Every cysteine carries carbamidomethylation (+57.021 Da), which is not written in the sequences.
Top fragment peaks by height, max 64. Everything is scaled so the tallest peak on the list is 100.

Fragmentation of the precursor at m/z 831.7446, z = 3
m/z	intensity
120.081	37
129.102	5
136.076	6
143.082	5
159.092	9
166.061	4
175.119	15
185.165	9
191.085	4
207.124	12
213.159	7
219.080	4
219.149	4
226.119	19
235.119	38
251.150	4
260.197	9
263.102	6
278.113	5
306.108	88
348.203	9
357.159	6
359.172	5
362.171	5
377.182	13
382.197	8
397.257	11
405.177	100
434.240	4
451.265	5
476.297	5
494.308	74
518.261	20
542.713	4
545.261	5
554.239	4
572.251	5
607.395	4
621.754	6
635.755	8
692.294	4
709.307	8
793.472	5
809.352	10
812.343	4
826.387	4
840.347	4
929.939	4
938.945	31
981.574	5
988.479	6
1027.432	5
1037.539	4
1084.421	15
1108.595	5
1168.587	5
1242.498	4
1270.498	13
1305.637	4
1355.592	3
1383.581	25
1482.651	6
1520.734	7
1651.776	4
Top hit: [Carbamyl]-DFVLVPQMSQHMEDWIPHLK (prob. 0.90)
Chemical formula: C113H169N29O31S2; Mass error: +5.6 ppm; Intensity explained: 75%; Cleavages seen: 14 of 19; Protein: Bifunctional epoxide hydrolase 2 (EPHX2, P34913); Precursor neutral mass: 2492.212 Da
Peak assignments: 260.197 = y2, 397.257 = y3, 494.308 = y4, 607.395 = y5, 793.472 = y6, 1037.539 = y8, 1168.587 = y9, 1305.637 = y10, 1520.734 = y12, 1651.776 = y13, 826.387 = y13++, 938.945 = y15++, 988.479 = y16++, 306.108 = b2, 405.177 = b3, 518.261 = b4, 129.102 = y1-H2O, 476.297 = y4-H2O, 929.939 = y15-H2O++, 278.113 = a2, 377.182 = a3, 185.165 = internal VL-CO, 191.085 = internal MS-CO, 207.124 = internal PH-CO, 213.159 = internal VL, 219.080 = internal MS, 226.119 = internal PQ, 235.119 = internal PH, 251.150 = internal HL, 348.203 = internal IPH, 357.159 = internal PQM, 572.251 = internal PQMSQ, 709.307 = internal PQMSQH, 120.081 = imm(F), 159.092 = imm(W)

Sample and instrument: Organism(s): Homo sapiens. Conditions of this sample: clinical group: histologically normal; time: adult; material: CD4+ T cells; extract: basic reversed-phase peptide fractionation; method: basic reversed-phase fractionation, LTQ Orbitrap Elite; fraction: 01. Peptides were generated by digestion with trypsin. Method used for fragmentation: HCD.